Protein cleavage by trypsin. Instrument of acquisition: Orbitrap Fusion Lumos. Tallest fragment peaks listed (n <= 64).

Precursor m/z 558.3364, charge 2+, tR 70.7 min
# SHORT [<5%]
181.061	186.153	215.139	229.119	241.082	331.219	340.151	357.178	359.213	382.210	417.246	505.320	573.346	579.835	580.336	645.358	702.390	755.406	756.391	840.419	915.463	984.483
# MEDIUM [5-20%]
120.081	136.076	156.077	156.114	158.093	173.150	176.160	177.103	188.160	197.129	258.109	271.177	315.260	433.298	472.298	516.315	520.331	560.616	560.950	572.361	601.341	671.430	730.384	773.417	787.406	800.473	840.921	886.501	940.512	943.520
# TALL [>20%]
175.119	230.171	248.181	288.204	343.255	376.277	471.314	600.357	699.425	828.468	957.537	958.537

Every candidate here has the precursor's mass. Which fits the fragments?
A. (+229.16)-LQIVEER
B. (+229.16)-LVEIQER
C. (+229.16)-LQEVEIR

Option C, (+229.16)-LQEVEIR.

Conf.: 98%
Explained peaks: 158.093 y1-NH3; 175.119 y1; 229.119 int(EV); 230.171 cleaved tag; 258.109 int(QE); 271.177 y2-NH3; 288.204 y2; 315.260 a1; 343.255 b1; 357.178 int(QEV); 417.246 y3; 471.314 b2; 516.315 y4; 572.361 a3; 600.357 b3; 645.358 y5; 671.430 a4; 699.425 b4; 755.406 y6-H2O; 756.391 y6-NH3; 773.417 y6; 800.473 a5; 828.468 b5